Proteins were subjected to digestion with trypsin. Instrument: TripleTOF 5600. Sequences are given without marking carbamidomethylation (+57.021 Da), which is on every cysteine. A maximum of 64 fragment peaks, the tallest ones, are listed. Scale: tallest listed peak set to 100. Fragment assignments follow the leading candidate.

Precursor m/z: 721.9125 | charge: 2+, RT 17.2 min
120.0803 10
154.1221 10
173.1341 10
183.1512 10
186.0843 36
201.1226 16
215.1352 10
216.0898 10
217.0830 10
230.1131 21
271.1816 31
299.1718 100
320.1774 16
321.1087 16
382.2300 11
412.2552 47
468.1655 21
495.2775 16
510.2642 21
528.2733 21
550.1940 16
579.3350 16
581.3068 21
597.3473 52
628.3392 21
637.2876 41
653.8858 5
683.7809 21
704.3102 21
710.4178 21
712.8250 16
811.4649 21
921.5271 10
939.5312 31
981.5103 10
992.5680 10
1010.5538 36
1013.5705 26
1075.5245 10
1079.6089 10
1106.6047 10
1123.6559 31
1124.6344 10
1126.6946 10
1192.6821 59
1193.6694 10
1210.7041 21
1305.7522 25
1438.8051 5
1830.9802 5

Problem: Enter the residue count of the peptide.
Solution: It contains 16 residues.

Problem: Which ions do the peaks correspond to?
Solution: 186.0843 is b2 | 201.1226 is int. LS | 215.1352 is y2-H2O | 230.1131 is int. TGA | 271.1816 is a3 | 299.1718 is b3 | 320.1774 is y3 | 412.2552 is b4 | 579.3350 is b7-H2O | 597.3473 is b7 | 710.4178 is b8 | 811.4649 is b9 | 921.5271 is b11-H2O | 939.5312 is b11 | 992.5680 is b12-H2O | 1010.5538 is b12 | 1013.5705 is y12-H2O | 1106.6047 is b13-NH3 | 1123.6559 is b13 | 1192.6821 is b14-H2O | 1193.6694 is b14-NH3 | 1305.7522 is b15-H2O

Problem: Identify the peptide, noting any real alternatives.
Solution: NALLGGALTGAALSLT
Reliability: high
Runners-up: nothing close

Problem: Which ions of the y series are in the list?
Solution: y3.

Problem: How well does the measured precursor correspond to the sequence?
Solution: -2.5 ppm, based on a calculated m/z of 721.9143.

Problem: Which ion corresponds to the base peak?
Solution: What appears at m/z 299.1718 is b3, namely the first 3 residues (NAL), charge 1+.